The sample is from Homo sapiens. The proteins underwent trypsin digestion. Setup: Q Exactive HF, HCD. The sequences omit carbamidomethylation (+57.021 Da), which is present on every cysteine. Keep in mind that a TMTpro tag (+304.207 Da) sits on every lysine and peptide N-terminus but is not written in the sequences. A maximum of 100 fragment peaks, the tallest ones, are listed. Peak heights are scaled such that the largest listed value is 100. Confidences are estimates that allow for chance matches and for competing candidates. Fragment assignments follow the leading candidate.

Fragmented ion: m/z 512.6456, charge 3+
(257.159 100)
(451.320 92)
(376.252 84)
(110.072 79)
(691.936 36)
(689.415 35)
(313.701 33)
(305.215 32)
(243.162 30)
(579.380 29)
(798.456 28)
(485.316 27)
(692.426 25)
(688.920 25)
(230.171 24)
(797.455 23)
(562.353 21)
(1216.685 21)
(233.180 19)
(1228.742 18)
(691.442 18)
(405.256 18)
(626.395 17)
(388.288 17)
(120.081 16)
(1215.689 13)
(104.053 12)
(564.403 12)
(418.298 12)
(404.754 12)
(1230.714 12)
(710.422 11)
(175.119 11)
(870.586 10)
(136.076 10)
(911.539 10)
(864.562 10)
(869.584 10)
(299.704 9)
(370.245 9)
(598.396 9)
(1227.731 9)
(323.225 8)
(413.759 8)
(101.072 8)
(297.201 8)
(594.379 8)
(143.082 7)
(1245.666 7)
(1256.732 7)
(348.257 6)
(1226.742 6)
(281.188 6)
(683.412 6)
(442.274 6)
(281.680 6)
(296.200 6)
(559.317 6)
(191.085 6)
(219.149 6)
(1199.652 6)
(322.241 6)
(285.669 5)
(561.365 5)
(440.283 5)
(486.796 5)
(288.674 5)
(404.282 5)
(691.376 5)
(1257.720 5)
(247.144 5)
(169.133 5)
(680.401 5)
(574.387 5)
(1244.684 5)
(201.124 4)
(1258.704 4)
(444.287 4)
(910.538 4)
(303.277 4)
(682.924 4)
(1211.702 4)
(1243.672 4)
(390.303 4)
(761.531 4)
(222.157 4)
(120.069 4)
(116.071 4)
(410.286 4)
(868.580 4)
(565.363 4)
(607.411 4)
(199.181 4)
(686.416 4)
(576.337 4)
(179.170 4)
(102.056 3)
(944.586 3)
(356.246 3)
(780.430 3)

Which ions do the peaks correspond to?
b2++ 257.159, y1+ 451.320, b1+ 376.252, immonium H 110.072, b3++ 313.701, intact tag 305.215, y2+ 579.380, a2+ 485.316, y4+ 797.455, y2-NH3+ 562.353, b3+ 626.395, immonium M 104.053, b5-H2O++ 404.754, y3+ 710.422, b4++ 370.245, a3+ 598.396, b5++ 413.759, immonium Q 101.072, a1+ 348.257, y2-NH3++ 281.680, y2-H2O+ 561.365, internal LS 201.124, y5+ 910.538, y4-NH3+ 780.430

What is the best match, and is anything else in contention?
- AHILSMQK 99%

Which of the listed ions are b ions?
b1, b2, b3, b4 and b5.

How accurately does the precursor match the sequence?
The calculated m/z is 512.6456, so the error is -0.1 ppm.

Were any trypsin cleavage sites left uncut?
Zero.

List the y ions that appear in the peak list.
y1, y2, y3, y4 and y5.